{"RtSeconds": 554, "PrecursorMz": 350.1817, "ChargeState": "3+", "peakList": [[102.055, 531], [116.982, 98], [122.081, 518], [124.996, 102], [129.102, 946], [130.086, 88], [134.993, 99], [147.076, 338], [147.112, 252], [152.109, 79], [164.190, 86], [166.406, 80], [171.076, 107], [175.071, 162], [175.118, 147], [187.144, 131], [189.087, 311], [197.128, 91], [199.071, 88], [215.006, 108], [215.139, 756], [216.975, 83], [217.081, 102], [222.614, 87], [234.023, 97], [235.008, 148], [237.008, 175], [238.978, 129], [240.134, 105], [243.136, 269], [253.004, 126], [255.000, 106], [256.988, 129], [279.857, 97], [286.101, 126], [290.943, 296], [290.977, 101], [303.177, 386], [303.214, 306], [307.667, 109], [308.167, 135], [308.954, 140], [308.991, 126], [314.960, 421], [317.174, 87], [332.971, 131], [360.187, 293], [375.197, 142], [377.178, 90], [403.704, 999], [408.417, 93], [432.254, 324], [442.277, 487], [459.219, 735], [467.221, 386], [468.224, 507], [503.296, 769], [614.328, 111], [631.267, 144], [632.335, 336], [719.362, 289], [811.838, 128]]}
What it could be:
* LESSEAERK: 99%
Monoisotopic mass: 1047.5197 Da | Precursor mass error: +3.4 ppm | Order not shown by the fragments: none
Peak assignments: 102.055 imm(E), 129.102 y1-H2O, 130.086 y1-NH3, 147.076 SS-CO internal, 147.112 y1, 152.109 y2++, 175.071 SS internal, 189.087 ES-CO internal, 199.071 ES-H2O internal, 215.139 a2, 217.081 ES internal, 243.136 b2, 303.214 y2, 307.667 y5-H2O++, 360.187 y6++, 403.704 y7++, 432.254 y3, 459.219 y8-H2O++, 468.224 y8++, 503.296 y4, 614.328 y5-H2O, 632.335 y5, 719.362 y6

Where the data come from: Organism: Homo sapiens. Recorded for this sample: strain: HUVEC; material: endothelial cell lysate immunoprecipitate; genotype: p130Cas 15F mutant overexpression; treatment: VEGF; time: 30 min; extract: p130Cas IP; method: nanoLC-MS/MS Q Exactive, label-free DDA. Digestion enzyme: trypsin. Fragmentation technique: HCD.